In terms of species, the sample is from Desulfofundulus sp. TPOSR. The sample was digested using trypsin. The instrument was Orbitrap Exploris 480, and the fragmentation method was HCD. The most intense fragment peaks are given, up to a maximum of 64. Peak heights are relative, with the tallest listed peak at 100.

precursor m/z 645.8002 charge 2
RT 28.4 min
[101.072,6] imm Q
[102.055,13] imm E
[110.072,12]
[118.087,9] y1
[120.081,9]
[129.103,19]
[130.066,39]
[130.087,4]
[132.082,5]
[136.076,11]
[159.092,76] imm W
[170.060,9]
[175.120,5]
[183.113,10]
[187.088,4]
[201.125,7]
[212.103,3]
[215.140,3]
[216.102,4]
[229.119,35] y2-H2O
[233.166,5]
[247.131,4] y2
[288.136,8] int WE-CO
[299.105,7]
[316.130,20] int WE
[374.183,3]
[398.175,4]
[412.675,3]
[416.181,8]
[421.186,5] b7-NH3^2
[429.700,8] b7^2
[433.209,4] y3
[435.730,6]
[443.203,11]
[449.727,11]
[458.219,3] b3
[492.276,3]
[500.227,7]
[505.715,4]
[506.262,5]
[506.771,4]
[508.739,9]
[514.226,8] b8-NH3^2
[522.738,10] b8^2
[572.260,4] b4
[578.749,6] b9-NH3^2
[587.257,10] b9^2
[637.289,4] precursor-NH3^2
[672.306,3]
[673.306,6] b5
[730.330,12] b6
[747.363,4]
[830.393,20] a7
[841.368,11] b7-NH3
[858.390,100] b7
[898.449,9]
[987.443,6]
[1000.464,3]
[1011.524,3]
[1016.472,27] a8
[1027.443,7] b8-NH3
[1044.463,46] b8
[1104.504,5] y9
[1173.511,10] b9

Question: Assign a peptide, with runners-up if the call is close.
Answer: WDRNTGQWEV
Estimated probability: 99%